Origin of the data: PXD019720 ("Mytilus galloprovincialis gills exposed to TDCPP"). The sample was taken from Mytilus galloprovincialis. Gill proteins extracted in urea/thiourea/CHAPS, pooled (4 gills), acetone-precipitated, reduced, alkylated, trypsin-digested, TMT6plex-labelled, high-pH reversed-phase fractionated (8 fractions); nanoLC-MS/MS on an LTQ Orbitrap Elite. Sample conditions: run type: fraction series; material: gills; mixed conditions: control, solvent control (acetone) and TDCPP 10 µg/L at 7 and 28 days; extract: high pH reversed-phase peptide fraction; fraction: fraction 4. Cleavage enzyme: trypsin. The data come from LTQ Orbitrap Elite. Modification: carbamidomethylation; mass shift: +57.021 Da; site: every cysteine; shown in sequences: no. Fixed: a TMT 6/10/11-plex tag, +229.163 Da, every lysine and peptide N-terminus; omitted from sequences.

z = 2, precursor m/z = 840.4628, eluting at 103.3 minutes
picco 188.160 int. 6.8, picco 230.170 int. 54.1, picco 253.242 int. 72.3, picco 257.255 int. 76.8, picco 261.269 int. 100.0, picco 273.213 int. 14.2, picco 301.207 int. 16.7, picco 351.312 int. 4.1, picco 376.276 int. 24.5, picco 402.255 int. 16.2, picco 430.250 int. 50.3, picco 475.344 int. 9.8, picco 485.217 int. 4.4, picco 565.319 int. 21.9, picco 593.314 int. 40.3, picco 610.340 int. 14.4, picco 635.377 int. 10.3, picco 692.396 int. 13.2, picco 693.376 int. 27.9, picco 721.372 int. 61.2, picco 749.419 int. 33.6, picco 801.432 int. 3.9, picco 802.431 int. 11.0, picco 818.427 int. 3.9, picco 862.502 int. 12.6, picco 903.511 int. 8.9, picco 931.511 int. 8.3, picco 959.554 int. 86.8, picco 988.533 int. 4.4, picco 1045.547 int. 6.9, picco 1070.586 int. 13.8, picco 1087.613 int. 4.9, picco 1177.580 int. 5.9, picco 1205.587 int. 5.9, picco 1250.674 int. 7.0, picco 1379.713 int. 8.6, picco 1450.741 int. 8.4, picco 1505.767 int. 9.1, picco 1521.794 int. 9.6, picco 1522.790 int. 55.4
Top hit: AEYQPLGGCVK
Est. probability: 0.99
Theoretical neutral mass: 1678.9118 Da
Source protein: Actin-interacting protein 1 (MGAL_10B076930, A0A8B6HDB4)
Protein's organism: Mytilus galloprovincialis
Order taken from the database: none
Fragment ions: y7 (959.554), b4 (721.372), intact tag (230.170), b2 (430.250), b3 (593.314), y5 (749.419), a4 (693.376), y1 (376.276), a3 (565.319), b1 (301.207), a2 (402.255), a1 (273.213), y8-NH3 (1070.586), y4 (692.396), y6 (862.502), y3 (635.377), y2 (475.344), a6 (903.511), y10 (1379.713), b6 (931.511), y9 (1250.674), b8 (1045.547), a9 (1177.580), b9 (1205.587), y8 (1087.613), b7 (988.533), internal PLGGC (485.217), b5 (818.427)